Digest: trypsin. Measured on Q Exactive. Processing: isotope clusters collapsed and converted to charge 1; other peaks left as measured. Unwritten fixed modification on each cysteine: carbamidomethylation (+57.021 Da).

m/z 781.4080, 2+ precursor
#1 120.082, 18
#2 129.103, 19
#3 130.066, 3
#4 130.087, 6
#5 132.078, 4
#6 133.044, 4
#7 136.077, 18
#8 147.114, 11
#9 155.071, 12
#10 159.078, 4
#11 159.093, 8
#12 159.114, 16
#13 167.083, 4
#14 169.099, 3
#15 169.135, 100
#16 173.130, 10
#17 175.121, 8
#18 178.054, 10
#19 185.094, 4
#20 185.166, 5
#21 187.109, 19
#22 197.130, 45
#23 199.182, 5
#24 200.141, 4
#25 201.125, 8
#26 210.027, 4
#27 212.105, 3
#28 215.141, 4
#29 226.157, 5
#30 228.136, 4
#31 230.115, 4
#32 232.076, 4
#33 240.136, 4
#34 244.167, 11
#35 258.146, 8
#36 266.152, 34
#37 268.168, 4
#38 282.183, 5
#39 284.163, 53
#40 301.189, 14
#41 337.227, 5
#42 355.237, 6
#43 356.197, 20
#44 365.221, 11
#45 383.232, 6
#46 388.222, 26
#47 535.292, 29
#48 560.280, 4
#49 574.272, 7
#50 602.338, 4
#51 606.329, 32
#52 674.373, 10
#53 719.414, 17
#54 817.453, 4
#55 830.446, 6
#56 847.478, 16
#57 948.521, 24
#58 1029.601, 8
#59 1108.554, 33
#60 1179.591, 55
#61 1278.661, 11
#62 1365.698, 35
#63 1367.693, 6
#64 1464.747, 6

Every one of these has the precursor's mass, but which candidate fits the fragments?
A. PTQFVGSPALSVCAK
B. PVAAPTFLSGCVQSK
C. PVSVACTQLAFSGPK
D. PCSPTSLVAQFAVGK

C
Matched b and y ion counts: 2 for A, 5 for B, 16 for C and 2 for D.

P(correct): 99%
Identified fragments: imm(F) = 120.082, y1-18 = 129.103, y1-17 = 130.087, imm(C(cam)) = 133.044, y1 = 147.114, internal-VS-28 = 159.114, internal-VS-18 = 169.099, a2 = 169.135, internal-VS = 187.109, b2 = 197.130, internal-TQ-18 = 212.105, y2-18 = 226.157, internal-TQ = 230.115, internal-AC = 232.076, internal-SVA-18 = 240.136, y2 = 244.167, internal-SVA = 258.146, b3-18 = 266.152, b3 = 284.163, y3 = 301.189, a4 = 355.237, b4-18 = 365.221, b4 = 383.232, y4 = 388.222, y5 = 535.292, y6 = 606.329, y7 = 719.414, y8-17 = 830.446, y8 = 847.478, y9 = 948.521, y10 = 1108.554, y11 = 1179.591, y12 = 1278.661, y13 = 1365.698